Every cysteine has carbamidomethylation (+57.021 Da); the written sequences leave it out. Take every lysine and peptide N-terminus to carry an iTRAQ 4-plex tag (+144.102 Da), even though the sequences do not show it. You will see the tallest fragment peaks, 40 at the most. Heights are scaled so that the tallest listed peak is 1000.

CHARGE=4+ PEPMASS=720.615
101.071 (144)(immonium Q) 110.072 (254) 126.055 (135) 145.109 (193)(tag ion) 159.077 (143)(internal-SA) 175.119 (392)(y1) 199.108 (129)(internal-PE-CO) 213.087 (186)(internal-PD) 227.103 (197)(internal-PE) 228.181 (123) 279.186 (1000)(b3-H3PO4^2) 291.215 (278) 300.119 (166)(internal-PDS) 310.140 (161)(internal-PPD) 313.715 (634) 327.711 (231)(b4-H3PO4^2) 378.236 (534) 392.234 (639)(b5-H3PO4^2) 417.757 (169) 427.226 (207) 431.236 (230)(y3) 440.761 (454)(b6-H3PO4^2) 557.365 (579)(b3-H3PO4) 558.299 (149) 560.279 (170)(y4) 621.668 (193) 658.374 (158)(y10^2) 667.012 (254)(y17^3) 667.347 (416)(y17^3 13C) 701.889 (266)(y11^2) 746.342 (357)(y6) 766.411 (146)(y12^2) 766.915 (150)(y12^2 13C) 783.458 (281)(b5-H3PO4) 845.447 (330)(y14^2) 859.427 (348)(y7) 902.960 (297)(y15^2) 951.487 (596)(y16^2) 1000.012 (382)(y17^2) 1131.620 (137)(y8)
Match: KAS[Phospho]PEPPDSAESALKLGEEQQR
Conf.: fairly confident, 90%
PTMs: phosphorylation on S3 | Molecular formula: C111[13C]9H200N32[15N]3O44P | Calculated monoisotopic mass: 2878.4439 Da | Explained intensity: 77% | Cleavages seen: 13 of 21 | Protein: Probable E3 ubiquitin-protein ligase IRF2BPL (Irf2bpl, Q8K3X4) | Organism: Mus musculus | Precursor neutral mass: 2878.431 Da | Order taken from the database: K1-E5, S9-A10, A13-L14, G17-E18

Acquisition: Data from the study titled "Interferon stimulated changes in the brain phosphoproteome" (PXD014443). Biological source: Mus musculus. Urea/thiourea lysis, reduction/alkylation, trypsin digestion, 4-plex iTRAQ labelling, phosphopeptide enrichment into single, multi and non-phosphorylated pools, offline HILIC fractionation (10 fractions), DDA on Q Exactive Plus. The sample: material: primary astrocytes; extract: singly phosphorylated peptides; fraction: 2. Enzyme used for proteolysis: trypsin.